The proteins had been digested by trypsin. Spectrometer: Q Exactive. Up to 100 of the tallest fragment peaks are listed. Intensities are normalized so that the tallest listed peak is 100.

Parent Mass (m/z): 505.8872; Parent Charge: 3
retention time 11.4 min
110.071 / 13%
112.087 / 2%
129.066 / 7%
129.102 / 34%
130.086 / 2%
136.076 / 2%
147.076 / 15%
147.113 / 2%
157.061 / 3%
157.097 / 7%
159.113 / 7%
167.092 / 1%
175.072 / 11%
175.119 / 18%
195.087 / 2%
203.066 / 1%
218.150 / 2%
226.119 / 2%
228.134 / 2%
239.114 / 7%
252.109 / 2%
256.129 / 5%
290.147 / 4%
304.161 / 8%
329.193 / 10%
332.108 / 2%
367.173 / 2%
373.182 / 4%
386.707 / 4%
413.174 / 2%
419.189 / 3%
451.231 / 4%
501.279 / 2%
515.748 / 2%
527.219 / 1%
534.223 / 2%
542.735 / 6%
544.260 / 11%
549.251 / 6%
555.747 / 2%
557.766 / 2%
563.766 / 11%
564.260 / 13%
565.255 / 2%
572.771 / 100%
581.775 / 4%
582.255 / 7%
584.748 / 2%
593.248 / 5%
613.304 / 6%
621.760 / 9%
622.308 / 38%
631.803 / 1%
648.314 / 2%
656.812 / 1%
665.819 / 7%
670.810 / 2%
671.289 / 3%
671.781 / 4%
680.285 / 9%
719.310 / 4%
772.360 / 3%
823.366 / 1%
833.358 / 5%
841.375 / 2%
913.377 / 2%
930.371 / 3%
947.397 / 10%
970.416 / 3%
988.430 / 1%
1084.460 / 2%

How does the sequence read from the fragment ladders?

Precursor neutral mass is 1514.640 Da (m/z 505.8872, charge state 3+).

Series: y; read from: C-terminus; start: water plus a proton (19.018):
y1 175.119: +156.101 = R
y2 290.147: +115.028 = D
y3 419.189: +129.042 = E
y4 582.255: +163.066 = Y
y5 719.310: +137.055 = H
y6 833.358: +114.048 = N
y7 947.397: +114.039 = N
y8 1084.460: +137.063 = H
From the last y ion up to MH+: 431.19 = an open gap

Putting the steps together: (431.19 Da)HNNHYEDR. This is not a full sequence.

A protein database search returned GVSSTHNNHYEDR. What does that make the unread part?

GVSST accounts for the 431.19 gap (calc. 431.202).
Calculated mass 1514.650 Da; observed 1514.640 Da.

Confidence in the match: good
Assignments: [(175.12, "y1"), (290.15, "y2"), (419.19, "y3"), (582.26, "y4"), (719.31, "y5"), (833.36, "y6"), (947.40, "y7"), (1084.46, "y8"), (542.74, "y8²⁺"), (593.25, "y9²⁺"), (680.29, "y11²⁺"), (157.10, "b2"), (549.25, "b10²⁺"), (671.29, "b12²⁺"), (930.37, "y7-NH3"), (534.22, "y8-NH3²⁺"), (584.75, "y9-NH3²⁺"), (671.78, "y11-NH3²⁺"), (226.12, "b3-H2O"), (129.10, "a2"), (110.07, "Imm-H"), (112.09, "Imm-R-NH3"), (136.08, "Imm-Y")]